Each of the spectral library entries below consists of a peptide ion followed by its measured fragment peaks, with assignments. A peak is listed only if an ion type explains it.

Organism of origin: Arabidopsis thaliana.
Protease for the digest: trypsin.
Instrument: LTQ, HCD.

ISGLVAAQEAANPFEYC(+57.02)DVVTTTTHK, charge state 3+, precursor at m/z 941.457
    120.081 (rel. int. 29) = imm F
    136.075 (rel. int. 31) = imm Y
    147.113 (rel. int. 17) = y1
    173.128 (rel. int. 20) = a2
    201.123 (rel. int. 32) = b2
    240.134 (rel. int. 50) = b3-H2O
    258.144 (rel. int. 100) = b3
    284.169 (rel. int. 19) = y2
    329.146 (rel. int. 17) = int AQE
    341.218 (rel. int. 46) = int GLVA
    343.233 (rel. int. 69) = a4
    357.213 (rel. int. 70) = int SGLV
    371.230 (rel. int. 41) = b4
    374.170 (rel. int. 38) = int PFE
    385.219 (rel. int. 16) = y3
    400.181 (rel. int. 21) = int AAQE
    470.298 (rel. int. 23) = b5
    486.268 (rel. int. 18) = y4
    587.316 (rel. int. 20) = y5
    688.362 (rel. int. 58) = y6
    787.431 (rel. int. 38) = y7
    849.395 (rel. int. 44) = y14 2+
    886.505 (rel. int. 19) = y8
    1001.527 (rel. int. 27) = y9
    1125.592 (rel. int. 17) = b12
    1161.558 (rel. int. 30) = y10
    1324.625 (rel. int. 38) = y11
    1453.666 (rel. int. 22) = y12
    1697.782 (rel. int. 40) = y14
Confidence: high